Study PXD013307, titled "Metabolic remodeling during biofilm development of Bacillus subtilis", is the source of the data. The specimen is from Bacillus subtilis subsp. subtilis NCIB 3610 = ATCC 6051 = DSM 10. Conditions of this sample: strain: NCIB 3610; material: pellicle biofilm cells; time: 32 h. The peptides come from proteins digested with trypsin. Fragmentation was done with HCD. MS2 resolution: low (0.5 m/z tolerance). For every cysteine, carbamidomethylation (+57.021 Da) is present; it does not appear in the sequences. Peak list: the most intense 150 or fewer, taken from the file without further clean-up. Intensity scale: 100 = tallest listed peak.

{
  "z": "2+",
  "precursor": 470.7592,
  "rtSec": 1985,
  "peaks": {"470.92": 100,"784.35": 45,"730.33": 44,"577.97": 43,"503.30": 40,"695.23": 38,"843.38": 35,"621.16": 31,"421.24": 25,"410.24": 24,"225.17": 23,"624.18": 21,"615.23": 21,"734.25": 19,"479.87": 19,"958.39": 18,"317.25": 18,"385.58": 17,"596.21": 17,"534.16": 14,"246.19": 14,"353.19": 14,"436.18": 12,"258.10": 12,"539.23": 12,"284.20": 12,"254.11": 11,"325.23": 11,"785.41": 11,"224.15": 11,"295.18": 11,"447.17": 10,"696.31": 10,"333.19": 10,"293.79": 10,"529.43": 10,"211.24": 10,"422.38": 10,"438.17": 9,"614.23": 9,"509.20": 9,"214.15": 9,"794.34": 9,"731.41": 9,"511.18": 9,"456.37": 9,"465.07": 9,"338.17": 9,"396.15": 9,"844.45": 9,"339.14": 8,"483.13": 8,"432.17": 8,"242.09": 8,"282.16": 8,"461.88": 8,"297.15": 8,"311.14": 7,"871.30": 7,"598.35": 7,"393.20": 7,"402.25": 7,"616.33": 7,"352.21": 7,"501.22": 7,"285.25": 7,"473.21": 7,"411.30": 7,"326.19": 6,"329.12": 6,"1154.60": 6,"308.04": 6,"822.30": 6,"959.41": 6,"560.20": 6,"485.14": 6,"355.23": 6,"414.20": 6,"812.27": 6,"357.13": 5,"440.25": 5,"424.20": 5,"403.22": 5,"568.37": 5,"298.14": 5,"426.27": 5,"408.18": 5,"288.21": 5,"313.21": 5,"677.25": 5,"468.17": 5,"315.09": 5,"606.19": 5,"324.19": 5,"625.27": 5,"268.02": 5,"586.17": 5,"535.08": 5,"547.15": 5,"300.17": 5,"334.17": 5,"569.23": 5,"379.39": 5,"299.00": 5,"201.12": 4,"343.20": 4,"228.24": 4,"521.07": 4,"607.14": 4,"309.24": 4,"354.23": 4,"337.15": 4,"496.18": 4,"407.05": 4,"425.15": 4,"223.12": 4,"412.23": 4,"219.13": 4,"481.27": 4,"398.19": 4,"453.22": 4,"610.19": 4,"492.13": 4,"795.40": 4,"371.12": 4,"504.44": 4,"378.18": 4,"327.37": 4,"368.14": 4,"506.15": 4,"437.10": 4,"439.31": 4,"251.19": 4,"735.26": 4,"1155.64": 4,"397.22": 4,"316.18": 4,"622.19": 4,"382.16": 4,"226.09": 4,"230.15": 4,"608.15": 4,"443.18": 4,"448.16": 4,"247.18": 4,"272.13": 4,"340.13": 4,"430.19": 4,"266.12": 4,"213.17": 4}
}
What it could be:
  GVD(-18.01)ALADAVK 0.90
Modifications: dehydration on D3 | Molecular formula: C41H69N11O14 | Monoisotopic mass: 939.5025 Da | Precursor mass error: +1.4 ppm | Intensity explained: 20% | Bonds covered: 8 of 9 | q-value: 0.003 | From protein: Chaperonin GroEL (groEL, P28598) | Location: 18-27 | Precursor neutral mass: 939.504 Da | Residues the ladder does not order: G1-V2
Ion assignments: 246.19 y2, 254.11 b3, 297.15 a4, 317.25 y3, 325.23 b4, 432.17 y4, 438.17 b5, 439.31 b5 iso1, 461.88 parent-18^2, 503.30 y5, 504.44 y5 iso1, 509.20 b6, 624.18 b7, 625.27 b7 iso1, 677.25 b8-18, 695.23 b8, 696.31 b8 iso1, 784.35 y8, 785.41 y8 iso1, 794.34 b9, 795.40 b9 iso1